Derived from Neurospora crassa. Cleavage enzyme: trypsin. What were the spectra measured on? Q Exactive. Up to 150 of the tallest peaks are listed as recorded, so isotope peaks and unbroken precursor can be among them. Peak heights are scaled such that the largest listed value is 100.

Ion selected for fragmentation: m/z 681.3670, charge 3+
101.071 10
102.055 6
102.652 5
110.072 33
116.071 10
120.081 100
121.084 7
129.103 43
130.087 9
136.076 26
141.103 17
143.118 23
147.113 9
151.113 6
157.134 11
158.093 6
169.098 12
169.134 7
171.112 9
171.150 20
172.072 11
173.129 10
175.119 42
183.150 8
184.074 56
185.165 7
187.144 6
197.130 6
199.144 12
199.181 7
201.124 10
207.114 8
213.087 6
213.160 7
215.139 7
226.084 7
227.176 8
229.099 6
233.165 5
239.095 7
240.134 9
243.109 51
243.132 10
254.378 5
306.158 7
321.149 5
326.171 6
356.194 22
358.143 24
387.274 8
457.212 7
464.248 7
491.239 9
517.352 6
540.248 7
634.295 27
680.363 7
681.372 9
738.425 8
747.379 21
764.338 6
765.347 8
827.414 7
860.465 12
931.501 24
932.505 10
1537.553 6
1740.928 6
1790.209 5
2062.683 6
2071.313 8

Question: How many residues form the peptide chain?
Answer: Number of residues: 19.

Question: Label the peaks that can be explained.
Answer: [(175.12, "y1"), (306.16, "y2"), (491.24, "y4"), (634.30, "y5"), (747.38, "y6"), (860.47, "y7"), (931.50, "y8"), (172.07, "b2"), (243.11, "b3"), (356.19, "b4"), (158.09, "y1-NH3"), (226.08, "b3-NH3"), (358.14, "PME internal"), (457.21, "VPME internal"), (102.06, "imm(E)"), (932.51, "y8 13C")]

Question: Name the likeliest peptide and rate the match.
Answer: NGAIVPMEVTVALLE[Methyl]NAMR - high